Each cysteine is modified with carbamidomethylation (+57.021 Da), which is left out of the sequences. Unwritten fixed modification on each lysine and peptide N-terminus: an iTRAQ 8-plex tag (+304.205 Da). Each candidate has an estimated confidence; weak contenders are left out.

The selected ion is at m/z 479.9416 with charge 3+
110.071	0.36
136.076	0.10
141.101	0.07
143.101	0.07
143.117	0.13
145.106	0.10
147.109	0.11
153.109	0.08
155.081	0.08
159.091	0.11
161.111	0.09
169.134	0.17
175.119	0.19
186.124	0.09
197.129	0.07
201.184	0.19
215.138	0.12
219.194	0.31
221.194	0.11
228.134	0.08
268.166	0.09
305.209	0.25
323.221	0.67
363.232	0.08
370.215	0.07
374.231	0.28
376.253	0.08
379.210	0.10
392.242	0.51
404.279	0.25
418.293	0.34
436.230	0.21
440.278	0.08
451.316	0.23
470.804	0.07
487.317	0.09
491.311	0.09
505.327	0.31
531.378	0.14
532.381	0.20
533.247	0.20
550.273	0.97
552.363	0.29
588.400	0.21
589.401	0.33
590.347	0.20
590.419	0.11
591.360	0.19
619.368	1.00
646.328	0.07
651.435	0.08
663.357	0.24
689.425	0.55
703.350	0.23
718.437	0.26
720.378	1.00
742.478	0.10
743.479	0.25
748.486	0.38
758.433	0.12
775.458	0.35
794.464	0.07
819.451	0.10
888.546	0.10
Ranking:
* SINVGINGFGR (firm, 99%)
Calculated monoisotopic mass: 1436.8043 Da
Matched intensity: 43%
Bonds covered: 9 of 10
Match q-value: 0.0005
Measured neutral mass: 1436.803 Da
Residues the ladder does not order: F9-G10
Assigned peaks:
ion	m/z
y7	720.378
b3	619.368
y5	550.273
b1	392.242
b5	775.458
b2	505.327
b4	718.437
y6	663.357
y7-17	703.350
y4	436.230
y5-17	533.247
y1	175.119
b5-17	758.433
y8	819.451
y3	379.210
b6	888.546
b2-18	487.317
internal IN	228.134
y6-17	646.328

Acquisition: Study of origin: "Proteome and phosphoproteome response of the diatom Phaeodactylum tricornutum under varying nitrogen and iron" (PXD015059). Sample: Phaeodactylum tricornutum. Recorded for this sample: material: cells. Protein digestion was performed with trypsin. The experiment used LTQ Orbitrap Velos as its mass spectrometer.